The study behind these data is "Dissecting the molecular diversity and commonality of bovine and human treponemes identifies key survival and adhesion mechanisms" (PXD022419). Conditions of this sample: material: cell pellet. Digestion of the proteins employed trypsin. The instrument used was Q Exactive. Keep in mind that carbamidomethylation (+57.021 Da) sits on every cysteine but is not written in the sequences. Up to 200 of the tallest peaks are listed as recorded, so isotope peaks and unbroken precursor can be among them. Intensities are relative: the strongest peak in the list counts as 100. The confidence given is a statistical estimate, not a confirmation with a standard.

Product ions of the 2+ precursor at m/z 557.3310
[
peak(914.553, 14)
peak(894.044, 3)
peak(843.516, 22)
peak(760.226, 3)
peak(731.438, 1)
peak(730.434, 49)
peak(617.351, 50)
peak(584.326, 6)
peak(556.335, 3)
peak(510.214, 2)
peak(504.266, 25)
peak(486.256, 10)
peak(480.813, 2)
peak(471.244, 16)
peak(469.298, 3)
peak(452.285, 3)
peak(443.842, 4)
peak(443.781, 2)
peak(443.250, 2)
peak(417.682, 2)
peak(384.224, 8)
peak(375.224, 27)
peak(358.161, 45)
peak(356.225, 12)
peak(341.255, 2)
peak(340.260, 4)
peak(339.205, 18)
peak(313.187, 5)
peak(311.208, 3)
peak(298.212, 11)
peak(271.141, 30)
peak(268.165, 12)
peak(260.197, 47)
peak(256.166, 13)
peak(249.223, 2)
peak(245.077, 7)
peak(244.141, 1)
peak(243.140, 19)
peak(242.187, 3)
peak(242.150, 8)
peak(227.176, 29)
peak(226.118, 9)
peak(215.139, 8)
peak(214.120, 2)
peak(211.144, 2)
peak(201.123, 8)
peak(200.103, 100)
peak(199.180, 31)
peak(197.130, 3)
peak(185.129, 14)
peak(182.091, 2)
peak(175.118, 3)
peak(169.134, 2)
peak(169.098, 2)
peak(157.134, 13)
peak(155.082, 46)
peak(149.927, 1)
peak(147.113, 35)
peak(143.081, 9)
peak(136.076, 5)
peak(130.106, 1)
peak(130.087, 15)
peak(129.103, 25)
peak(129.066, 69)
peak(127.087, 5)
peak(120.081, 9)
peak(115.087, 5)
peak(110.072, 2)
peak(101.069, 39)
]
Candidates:
* GAAALLLEDLK, probability 0.99
Monoisotopic mass: 1112.6441 Da; Precursor error: +3.0 ppm; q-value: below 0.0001; From protein: Selenium-dependent molybdenum hydroxylase 1 (xdh, A0A0B7GUE1); Location: 670-680; Neutral mass: 1112.647 Da; Residues whose order the peaks leave open: G1-A2
Ions assigned: a2 at 101.069, internal AA-CO at 115.087, b2 at 129.066, y1-H2O at 129.103, y1-NH3 at 130.087, y1-H2O iso1 at 130.106, internal AA at 143.081, y1 at 147.113, internal AL-CO at 157.134, b3-H2O at 182.091, internal AL at 185.129, internal LL-CO at 199.180, b3 at 200.103, internal AAA at 214.120, internal LL at 227.176, y2-H2O at 242.187, internal ED at 245.077, internal AAL at 256.166, y2 at 260.197, b4 at 271.141, internal ALL at 298.212, internal LLL at 340.260, internal LED at 358.161, y3 at 375.224, b5 at 384.224, internal LLED at 471.244, y4-H2O at 486.256, y4 at 504.266, y5 at 617.351, y6 at 730.434, y6 iso1 at 731.438, y7 at 843.516, y8 at 914.553